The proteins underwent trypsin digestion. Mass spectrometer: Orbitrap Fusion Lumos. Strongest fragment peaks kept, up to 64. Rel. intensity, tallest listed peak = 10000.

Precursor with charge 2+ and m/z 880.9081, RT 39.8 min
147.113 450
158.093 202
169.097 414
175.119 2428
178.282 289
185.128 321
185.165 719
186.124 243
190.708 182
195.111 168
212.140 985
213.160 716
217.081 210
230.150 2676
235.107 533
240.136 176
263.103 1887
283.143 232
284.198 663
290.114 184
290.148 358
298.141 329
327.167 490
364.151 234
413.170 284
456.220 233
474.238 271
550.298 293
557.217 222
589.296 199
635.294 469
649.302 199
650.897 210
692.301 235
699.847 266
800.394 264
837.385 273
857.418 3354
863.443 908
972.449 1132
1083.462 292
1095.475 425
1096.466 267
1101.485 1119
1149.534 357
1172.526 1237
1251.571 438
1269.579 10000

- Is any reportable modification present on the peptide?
  Negative.

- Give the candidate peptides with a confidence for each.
  FDTKPAEDGSYFIDR
Reliability: 99%
Could also be: n/a

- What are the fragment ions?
  1269.579 -> y11, 857.418 -> y7, 230.150 -> int(TK), 175.119 -> y1, 263.103 -> b2, 1172.526 -> y10, 972.449 -> y8, 1101.485 -> y9, 212.140 -> int(TK-H2O), 235.107 -> a2, 635.294 -> y11++, 1251.571 -> y11-H2O, 169.097 -> int(PA), 290.148 -> y2, 298.141 -> int(PAE), 550.298 -> y4, 1083.462 -> y9-H2O, 413.170 -> int(PAED), 474.238 -> b4-H2O, 800.394 -> y6, 364.151 -> b3, 217.081 -> int(DT), 158.093 -> y1-NH3, 589.296 -> b5